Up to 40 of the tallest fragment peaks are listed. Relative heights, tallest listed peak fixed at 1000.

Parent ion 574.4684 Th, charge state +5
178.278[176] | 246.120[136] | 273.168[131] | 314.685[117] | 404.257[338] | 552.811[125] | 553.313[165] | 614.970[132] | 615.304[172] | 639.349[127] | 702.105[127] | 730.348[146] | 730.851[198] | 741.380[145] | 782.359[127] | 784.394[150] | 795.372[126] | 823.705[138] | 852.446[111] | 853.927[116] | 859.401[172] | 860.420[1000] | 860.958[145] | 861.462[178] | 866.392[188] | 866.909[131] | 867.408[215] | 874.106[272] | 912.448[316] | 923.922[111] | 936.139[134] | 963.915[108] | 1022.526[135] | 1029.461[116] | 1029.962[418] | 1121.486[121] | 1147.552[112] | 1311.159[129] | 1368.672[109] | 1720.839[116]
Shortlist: {"ASPALGSGHHDGSGDSLEM(ox)SSLDRAQAAK": 0.60}
Measured neutral mass: 2867.306 Da
Peak assignments: {"z3": 273.168, "z6(2+)": 314.685, "c17(2+)": 782.359, "c20(2+)": 963.915, "c23(2+)": 1121.486, "c25(3+)": 823.705, "c26(3+)": 866.392}

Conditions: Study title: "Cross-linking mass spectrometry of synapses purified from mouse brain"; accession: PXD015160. Species of origin: Mus musculus. Sample conditions: material: hippocampal synaptosomes; treatment: DSSO cross-linking. Peptides were generated by digestion with trypsin. The fragmentation method was ETD, and the measurements were made on LTQ Orbitrap.